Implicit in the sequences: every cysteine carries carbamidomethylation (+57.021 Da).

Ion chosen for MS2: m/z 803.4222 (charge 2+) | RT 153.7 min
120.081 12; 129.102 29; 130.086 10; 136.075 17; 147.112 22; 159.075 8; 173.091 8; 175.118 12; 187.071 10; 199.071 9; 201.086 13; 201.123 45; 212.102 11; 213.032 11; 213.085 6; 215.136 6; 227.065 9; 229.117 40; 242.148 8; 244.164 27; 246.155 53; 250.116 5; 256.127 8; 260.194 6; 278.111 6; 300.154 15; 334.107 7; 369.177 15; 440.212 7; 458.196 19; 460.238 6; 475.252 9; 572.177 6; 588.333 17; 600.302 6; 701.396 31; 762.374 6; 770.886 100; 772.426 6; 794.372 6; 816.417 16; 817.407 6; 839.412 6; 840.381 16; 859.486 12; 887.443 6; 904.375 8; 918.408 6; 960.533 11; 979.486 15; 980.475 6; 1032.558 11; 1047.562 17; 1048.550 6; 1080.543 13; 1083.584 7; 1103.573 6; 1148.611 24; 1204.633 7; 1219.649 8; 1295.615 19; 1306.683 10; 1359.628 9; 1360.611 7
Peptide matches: {"DLASATSTSAILQAEK": "almost certain, 99%"}
Elemental formula: C67H116N18O27
Calculated mass: 1604.8257 Da
Mass error: +2.6 ppm
Intensity explained: 32%
Bond coverage: 10 of 15
From protein: General vesicular transport factor p115 (uso1, Q7ZW40)
Observed mass: 1604.830 Da
Stretches of unproven order: D1-L2, S9-I11, Q13-E15
Peak labels:
mz,ion
129.102,y1-H2O
130.086,y1-NH3
147.112,y1
201.123,a2
229.117,b2
300.154,b3
369.177,b4-H2O
440.212,b5-H2O
475.252,y4
588.333,y5
859.486,y8
960.533,y9
1047.562,y10
1148.611,y11
1219.649,y12
1306.683,y13
Likely co-fragmented peptide: ARDDM(ox)IADLLNDAR (2+, m/z 802.88): y1 175.118, y2 246.155, b4 458.196, y6 701.396, y7 816.417, b8 904.375

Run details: Source species: Danio rerio. Recorded for this sample: material: whole brain homogenate. Proteins were subjected to digestion with trypsin. Measured on Q Exactive.